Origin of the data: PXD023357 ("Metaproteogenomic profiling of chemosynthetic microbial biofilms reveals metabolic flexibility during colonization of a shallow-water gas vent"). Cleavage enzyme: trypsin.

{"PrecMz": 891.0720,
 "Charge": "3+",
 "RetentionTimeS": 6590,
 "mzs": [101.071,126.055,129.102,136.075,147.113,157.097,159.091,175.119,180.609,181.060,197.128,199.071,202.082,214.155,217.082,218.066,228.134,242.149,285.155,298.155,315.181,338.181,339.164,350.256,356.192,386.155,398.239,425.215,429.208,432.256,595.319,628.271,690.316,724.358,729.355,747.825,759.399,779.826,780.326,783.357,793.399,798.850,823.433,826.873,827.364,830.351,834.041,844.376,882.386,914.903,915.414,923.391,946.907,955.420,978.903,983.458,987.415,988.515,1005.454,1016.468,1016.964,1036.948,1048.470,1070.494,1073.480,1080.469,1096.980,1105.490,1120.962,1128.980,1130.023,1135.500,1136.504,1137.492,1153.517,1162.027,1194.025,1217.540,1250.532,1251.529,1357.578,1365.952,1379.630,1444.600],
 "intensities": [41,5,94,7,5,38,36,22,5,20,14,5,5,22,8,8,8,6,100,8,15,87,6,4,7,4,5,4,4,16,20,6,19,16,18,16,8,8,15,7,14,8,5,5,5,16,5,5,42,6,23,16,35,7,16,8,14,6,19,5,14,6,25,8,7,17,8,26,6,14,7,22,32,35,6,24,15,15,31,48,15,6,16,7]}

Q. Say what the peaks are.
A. y(1) = 175.119 | y(4) = 432.256 | y(5) = 595.319 | y(6) = 724.358 | y(7) = 823.433 | y(8) = 983.458 | y(9) = 1070.494 | y(10) = 1217.540 | y(13)^2 = 779.826 | y(14)^2 = 830.351 | y(15)^2 = 923.391 | y(16)^2 = 987.415 | y(17)^2 = 1036.948 | y(18)^2 = 1080.469 | y(19)^2 = 1137.492 | y(20)^2 = 1194.025 | b(2) = 157.097 | b(3) = 285.155 | b(4) = 398.239 | y(12)-CH4SO = 1357.578 | y(13)-CH4SO^2 = 747.825 | y(16)-CH4SO^2 = 955.420 | y(16)-NH3^2 = 978.903 | y(18)-CH4SO^2 = 1048.470 | y(19)-CH4SO^2 = 1105.490 | y(19)-NH3^2 = 1128.980 | y(20)-CH4SO^2 = 1162.027 | a(2) = 129.102 | QLN internal = 356.192 | NSVQ internal = 429.208 | Imm-Q = 101.071 | Imm-Y = 136.075 | Imm-W = 159.091 | y(13)^2+i = 780.326

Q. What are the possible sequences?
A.
1) GVQLNSVQWTHGM(+15.99)M(+15.99)SC(+57.02)VEYTGVR 0.99

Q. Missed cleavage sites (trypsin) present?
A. Missed cleavages: none.

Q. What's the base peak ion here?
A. The signal at m/z 285.155 corresponds to b(3), namely the first 3 residues (GVQ), charge 1+.

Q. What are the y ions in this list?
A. y1, y4, y5, y6, y7, y8, y9, y10, y13, y14, y15, y16, y17, y18, y19 and y20.